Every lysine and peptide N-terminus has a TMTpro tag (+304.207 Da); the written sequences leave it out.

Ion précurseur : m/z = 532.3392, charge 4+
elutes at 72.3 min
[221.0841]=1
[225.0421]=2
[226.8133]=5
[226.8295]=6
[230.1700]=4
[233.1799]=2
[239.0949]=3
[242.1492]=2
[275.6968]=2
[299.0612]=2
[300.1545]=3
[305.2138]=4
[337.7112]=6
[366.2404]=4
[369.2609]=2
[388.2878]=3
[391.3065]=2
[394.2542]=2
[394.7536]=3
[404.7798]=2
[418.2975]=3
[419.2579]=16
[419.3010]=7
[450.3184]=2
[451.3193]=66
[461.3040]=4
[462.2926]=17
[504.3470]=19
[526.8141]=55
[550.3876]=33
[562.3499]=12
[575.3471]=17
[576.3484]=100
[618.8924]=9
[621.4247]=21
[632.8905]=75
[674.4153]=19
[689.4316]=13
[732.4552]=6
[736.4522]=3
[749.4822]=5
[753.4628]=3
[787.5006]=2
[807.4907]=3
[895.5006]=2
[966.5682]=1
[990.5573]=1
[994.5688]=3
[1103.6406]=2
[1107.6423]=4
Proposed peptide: KADEVLLQAVK - confident
Theoretical neutral mass: 2125.3292 Da | Error: -0.7 ppm | Share of listed intensity explained: 70% | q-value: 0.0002 | Protein's organism: Bdellovibrio bacteriovorus
Peak identities:
451.3193 y1 +K
550.3876 y2 +V
275.6968 y2++
621.4247 y3 +A
749.4822 y4 +Q
369.2609 b1++ +K
404.7798 b2++ +A
462.2926 b3++ +D
526.8141 b4++ +E
576.3484 b5++ +V
632.8905 b6++ +L
689.4316 b7++ +L
753.4628 b8++ +Q
732.4552 y4-NH3
242.1492 int. LQ
305.2138 whole tag
Probable second peptide in the scan: GVNVLADAVK, 3+, precursor 532.00. Ions: b2 461.3040, b3 575.3471, b4 674.4153, y4 736.4522, b5 787.5006, y5 807.4907

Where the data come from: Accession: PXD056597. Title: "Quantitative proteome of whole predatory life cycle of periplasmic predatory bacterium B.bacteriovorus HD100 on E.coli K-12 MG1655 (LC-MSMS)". The sample was obtained from Bdellovibrio bacteriovorus HD100. Conditions of this sample: strain: HD100 and K-12 MG1655; material: cell pellet; genotype: wild type; medium: Ca/HEPES buffer. Proteins were proteolysed with trypsin. Mass spectrometer used: Orbitrap Fusion Lumos.